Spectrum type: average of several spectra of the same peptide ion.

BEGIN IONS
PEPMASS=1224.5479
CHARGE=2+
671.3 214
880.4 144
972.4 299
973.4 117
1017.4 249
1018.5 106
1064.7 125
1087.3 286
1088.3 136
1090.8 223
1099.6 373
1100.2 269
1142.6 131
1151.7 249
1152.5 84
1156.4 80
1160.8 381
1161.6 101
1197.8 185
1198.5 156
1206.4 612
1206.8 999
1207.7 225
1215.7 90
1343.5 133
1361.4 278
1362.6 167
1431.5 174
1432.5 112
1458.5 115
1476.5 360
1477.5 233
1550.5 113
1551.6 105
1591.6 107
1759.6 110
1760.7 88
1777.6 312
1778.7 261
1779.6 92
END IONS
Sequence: HITGFDSVDDESKHSGHMFSSK
Confidence: 90%
Could also be: none
Modifications: none
Intensity explained: 55%
Cleavages seen: 7 of 21
Order not fixed by the main ion series: H1-I2, T3-D6, S7-V8, E11-K13, S15-K22
Peak annotations:
880.4 y8
1017.4 y9 +H
1361.4 y12 +ESK
1476.5 y13 +D
1591.6 y14 +D
1777.6 y16 +SV
1099.6 y20(2+)
671.3 b6
972.4 b9 +SVD
1087.3 b10 +D
1431.5 b13 +ESK
1343.5 y12-18
1458.5 y13-18
1759.6 y16-18
1198.5 b11-18
1550.5 b14-18
1215.7 precursor-18(2+)
973.4 b9 isotope
1018.5 y9 isotope
1088.3 b10 isotope
1362.6 y12 isotope
1432.5 b13 isotope
1477.5 y13 isotope
1760.7 y16-18 isotope
1778.7 y16 isotope

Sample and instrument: Sampled organism(s): Rattus norvegicus. Fragmentation mode: CID. Fragment m/z values are accurate only to about 0.5.